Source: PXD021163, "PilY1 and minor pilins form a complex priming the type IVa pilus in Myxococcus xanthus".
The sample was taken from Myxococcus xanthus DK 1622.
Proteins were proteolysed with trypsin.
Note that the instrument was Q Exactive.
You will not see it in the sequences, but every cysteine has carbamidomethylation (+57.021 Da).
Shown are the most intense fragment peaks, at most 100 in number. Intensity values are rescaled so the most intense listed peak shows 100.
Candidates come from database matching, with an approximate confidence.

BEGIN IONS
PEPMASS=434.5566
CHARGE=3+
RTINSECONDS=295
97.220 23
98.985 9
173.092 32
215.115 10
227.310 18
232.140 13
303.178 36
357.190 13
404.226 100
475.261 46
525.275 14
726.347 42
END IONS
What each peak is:
232.140	y2
303.178	y3
404.226	y4
475.261	y5
357.190	b3
525.275	b5
726.347	b7
215.115	y2-NH3
173.092	a2
Best hit: AERPASNTATAGR 0.99
PTMs: none
Chemical formula: C51H88N20O20
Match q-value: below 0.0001
Organism: Myxococcus xanthus
Observed mass: 1300.648 Da